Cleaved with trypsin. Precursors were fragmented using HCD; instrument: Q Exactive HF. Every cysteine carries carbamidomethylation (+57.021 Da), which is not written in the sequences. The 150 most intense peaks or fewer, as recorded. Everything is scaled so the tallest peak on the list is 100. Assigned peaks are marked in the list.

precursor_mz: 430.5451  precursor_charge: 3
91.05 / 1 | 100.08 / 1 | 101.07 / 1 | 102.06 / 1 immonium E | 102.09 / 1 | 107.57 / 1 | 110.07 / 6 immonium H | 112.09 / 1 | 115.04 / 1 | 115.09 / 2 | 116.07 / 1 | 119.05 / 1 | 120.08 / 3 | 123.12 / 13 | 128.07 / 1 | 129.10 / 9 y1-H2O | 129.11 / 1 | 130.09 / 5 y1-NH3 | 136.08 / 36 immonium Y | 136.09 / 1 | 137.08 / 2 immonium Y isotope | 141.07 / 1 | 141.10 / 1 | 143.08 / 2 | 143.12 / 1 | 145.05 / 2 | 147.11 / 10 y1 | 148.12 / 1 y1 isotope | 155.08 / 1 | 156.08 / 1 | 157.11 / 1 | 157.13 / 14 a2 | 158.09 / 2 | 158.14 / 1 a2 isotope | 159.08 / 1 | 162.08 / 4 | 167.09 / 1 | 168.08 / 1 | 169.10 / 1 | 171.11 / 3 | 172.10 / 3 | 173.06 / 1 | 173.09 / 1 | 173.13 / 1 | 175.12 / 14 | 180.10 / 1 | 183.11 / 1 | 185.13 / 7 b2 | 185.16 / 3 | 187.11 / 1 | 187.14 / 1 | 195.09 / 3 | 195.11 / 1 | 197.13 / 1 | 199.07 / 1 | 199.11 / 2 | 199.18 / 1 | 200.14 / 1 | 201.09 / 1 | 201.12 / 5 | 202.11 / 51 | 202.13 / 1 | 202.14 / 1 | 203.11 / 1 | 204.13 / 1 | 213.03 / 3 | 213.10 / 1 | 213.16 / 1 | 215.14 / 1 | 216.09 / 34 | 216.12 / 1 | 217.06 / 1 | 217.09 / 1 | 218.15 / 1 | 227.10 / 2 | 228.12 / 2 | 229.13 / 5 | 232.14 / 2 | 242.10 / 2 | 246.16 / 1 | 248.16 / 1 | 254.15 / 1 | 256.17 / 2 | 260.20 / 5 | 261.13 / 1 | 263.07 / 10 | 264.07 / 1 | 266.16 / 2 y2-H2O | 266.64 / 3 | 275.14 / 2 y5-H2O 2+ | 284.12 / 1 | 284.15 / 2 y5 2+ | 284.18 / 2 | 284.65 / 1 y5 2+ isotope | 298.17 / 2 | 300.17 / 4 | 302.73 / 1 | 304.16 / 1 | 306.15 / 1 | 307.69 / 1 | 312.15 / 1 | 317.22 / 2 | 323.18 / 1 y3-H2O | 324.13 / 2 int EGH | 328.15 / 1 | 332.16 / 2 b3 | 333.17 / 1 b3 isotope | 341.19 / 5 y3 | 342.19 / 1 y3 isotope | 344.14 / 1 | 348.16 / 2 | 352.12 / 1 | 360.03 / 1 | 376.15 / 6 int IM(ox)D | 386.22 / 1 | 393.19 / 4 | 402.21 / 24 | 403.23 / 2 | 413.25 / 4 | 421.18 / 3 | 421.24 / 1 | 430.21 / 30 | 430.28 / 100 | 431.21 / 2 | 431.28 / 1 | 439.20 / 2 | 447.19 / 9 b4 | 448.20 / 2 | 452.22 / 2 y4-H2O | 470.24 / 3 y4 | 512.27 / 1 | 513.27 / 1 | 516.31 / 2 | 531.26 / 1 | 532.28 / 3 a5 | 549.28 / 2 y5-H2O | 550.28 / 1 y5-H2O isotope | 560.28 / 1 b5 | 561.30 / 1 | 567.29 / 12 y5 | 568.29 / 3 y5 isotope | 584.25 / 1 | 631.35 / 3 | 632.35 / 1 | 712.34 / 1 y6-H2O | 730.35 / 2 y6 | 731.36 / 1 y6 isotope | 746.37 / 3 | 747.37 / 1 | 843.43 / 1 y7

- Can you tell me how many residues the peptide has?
  Number of residues: 11.

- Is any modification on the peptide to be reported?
  The answer is yes: oxidation on M3.

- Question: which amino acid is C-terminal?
  K, that is, lysine.

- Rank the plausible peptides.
  AIM(ox)DIYPEGHK (almost certain, 99%)

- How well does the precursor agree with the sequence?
  Calc. m/z 430.5447, error +1.0 ppm.